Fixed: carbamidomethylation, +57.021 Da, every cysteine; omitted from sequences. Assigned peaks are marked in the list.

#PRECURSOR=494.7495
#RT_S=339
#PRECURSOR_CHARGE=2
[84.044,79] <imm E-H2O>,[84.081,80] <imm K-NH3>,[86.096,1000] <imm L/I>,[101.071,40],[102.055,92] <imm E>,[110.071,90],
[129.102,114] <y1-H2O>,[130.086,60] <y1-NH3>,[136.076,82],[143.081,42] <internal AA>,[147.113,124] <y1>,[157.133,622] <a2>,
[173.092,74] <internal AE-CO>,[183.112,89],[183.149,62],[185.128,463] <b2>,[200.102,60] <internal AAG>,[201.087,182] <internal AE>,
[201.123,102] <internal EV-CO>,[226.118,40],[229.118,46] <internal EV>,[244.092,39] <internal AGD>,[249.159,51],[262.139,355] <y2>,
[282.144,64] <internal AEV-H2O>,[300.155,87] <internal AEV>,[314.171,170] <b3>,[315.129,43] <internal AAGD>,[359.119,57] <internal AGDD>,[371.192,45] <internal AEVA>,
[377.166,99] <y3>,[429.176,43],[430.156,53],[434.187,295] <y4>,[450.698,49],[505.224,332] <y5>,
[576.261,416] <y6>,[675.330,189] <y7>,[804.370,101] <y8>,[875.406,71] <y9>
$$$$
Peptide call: LAEVAAGDDK
Chance of being right: 99%
PTMs: none | Precursor mass error: -2.9 ppm | Bond coverage: 9 of 9 | From protein: 14-3-3 protein zeta/delta (YWHAZ, P63104) | Protein positions: 129-138 | Order taken from the database: none

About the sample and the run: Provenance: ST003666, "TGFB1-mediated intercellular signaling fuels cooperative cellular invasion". Species: Homo sapiens. Sample details: material: conditioned medium; strain: leader subpopulation. Peptides were produced with trypsin as the protease. Peptides were fragmented with HCD and the spectra were recorded on Thermo Orbitrap Fusion Lumos Tribrid.